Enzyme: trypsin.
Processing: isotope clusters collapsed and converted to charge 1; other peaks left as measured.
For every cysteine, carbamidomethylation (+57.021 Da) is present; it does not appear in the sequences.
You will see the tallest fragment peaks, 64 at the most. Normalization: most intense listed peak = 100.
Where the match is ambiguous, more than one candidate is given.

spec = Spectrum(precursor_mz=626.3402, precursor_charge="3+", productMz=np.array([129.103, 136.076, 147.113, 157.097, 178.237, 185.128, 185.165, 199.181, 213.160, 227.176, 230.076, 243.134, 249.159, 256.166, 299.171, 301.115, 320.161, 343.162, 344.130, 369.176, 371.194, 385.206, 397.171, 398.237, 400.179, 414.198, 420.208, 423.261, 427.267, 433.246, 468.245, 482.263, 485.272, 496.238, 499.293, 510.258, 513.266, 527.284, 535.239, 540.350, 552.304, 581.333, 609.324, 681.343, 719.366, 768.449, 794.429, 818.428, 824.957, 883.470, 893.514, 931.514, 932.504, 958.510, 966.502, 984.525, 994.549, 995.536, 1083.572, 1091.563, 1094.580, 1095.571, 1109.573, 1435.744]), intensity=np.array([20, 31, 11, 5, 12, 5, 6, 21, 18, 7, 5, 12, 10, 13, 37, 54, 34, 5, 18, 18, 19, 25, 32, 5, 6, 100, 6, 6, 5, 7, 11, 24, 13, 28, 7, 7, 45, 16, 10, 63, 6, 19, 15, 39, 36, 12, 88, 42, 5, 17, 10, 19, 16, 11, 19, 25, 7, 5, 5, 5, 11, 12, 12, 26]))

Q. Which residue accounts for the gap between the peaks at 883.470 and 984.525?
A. Measured gap 101.055 versus residue mass 101.048: a match to threonine (T).

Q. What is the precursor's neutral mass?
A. The neutral mass is 1875.999 Da, from (m/z − 1.00728) × 3.

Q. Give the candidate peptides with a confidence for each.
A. KQGLLPMDTVIEEYLK
Estimated confidence: firm, 99%

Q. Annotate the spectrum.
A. 129.103 is y1-H2O, 136.076 is immonium Y, 147.113 is y1, 299.171 is int QGL, 344.130 is int PMD, 423.261 is y3, 427.267 is b4, 535.239 is int IEEY, 540.350 is b5, 552.304 is y4, 681.343 is y5, 719.366 is b13-NH3++, 768.449 is b7, 794.429 is y6, 883.470 is b8, 966.502 is b9-H2O, 984.525 is b9, 994.549 is y8, 1091.563 is y9-H2O, 1109.573 is y9

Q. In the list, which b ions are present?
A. b4, b5, b7, b8 and b9.

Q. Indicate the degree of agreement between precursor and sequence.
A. The error is -1.5 ppm, given a calculated m/z of 626.3411.